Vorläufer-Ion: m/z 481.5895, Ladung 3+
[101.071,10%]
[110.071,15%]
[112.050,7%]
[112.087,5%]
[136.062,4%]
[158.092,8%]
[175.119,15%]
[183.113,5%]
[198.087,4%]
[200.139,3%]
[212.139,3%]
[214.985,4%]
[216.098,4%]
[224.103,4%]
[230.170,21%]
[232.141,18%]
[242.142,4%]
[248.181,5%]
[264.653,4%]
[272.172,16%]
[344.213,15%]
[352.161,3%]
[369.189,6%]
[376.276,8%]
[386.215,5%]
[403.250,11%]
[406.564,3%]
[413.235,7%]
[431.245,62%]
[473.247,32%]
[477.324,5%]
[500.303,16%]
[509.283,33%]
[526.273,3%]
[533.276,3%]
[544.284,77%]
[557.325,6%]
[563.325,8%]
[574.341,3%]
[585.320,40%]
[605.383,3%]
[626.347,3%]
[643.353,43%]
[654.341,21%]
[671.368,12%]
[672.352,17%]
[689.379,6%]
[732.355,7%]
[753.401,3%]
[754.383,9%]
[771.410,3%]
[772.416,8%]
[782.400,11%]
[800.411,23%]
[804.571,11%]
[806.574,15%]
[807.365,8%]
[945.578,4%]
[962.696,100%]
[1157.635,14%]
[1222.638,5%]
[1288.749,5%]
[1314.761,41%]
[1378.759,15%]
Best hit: (tmt)-NSPGSQVASNPR
Probability correct: 99%
Monoisotopic mass: 1441.7476 Da
Precursor error: -0.7 ppm
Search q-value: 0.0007
Source protein: 5'-3' exoribonuclease 2 (XRN2, Q9H0D6)
Measured neutral mass: 1441.747 Da
Stretches of unproven order: P3-G4
Identified fragments: {"imm. Q": 101.071, "imm. R-NH3": 112.087, "y1-NH3": 158.092, "y1": 175.119, "internal-SQ-H2O": 198.087, "internal-SQ": 216.098, "tag ion": 230.170, "y2": 272.172, "b1": 344.213, "y3-NH3": 369.189, "y3": 386.215, "a2": 403.250, "b2-H2O": 413.235, "b2": 431.245, "y4": 473.247, "a3": 500.303, "y5-H2O": 526.273, "y5": 544.284, "a4": 557.325, "b4": 585.320, "y6": 643.353, "b5-H2O": 654.341, "b5": 672.352, "y7-H2O": 753.401, "y7-NH3": 754.383, "y7": 771.410, "a6": 772.416, "b6-H2O": 782.400, "b6": 800.411}

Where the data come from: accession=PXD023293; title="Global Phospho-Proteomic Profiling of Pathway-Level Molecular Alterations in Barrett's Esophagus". The sample derives from Homo sapiens. The sample: material: esophageal biopsy; multiplexed: Barrett's esophagus, paired adjacent normal and non-Barrett's control biopsies. Digestion enzyme: trypsin. The mass spectrometer used for acquisition was Q Exactive HF-X. These are deconvoluted peaks, so an ion of higher charge, the precursor included, can appear at its 1+ m/z.